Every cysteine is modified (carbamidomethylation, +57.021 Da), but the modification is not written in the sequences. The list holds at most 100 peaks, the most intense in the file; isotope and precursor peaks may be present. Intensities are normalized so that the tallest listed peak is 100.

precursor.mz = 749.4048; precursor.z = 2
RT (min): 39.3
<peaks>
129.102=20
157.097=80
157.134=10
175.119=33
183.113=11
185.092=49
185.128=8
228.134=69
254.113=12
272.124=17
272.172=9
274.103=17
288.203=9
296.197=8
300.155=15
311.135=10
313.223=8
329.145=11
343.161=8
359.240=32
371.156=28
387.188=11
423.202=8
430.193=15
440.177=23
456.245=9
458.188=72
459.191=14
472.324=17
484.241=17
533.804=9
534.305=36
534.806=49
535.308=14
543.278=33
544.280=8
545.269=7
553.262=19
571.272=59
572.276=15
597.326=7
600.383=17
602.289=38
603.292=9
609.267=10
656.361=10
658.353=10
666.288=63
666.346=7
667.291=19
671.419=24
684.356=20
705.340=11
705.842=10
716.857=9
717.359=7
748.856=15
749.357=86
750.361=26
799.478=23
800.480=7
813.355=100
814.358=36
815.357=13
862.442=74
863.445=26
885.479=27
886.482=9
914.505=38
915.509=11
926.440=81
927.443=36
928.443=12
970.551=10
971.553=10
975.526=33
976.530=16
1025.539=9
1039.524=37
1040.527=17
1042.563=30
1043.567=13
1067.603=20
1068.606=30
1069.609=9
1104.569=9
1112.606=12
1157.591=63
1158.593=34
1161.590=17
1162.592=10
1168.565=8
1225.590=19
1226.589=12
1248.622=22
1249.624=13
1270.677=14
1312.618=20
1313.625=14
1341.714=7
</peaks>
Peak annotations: 175.119: y1 +R, 288.203: y2 +I, 359.240: y3 +A, 472.324: y4 +I, 600.383: y5 +Q, 671.419: y6 +A, 799.478: y7 +Q, 914.505: y8 +D, 1042.563: y9 +Q, 1157.591: y10 +D, 1270.677: y11 +L, 1341.714: y12 +A, 157.097: b2 +GV, 228.134: b3 +A, 456.245: b5 +LD, 1025.539: y9-NH3, 129.102: a2, 300.155: internal ALD, 800.480: y7 isotope, 915.509: y8 isotope, 1043.567: y9 isotope, 1158.593: y10 isotope
Ranked matches:
#1 GVALDQDQAQIAIR, probability 99%
Formula: C63H108N20O22
Precursor error: +0.2 ppm
Intensity explained: 25%
Cleavages seen: 12 of 13
Protein: aspartate kinase (lysC, P74569)
Location: 437-450
Species: Synechocystis sp.
Observed mass: 1496.795 Da
Order taken from the database: G1-V2
Likely co-fragmented peptide: SPSGEIIFGGETM[+15.9949]R (2+, m/z 748.86): 185.092: b2, 272.124: b3, 329.145: b4, 423.202: y3, 458.188: b5, 571.272: b6, 609.267: y5, 666.288: y6, 684.356: b7, 813.355: y7, 926.440: y8, 1039.524: y9, 1168.565: y10, 1225.590: y11, 1312.618: y12

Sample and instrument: Taxon: Synechocystis sp. PCC 6803 substr. GT-I. Sample details: strain: PCC 6803 substrain GT-I; material: cells; medium: BG-11; setting: turbidostat photobioreactor, artificial day-night light regime, 7% CO2. Protease used: trypsin. Mass spectrometer Q Exactive HF, fragmentation HCD.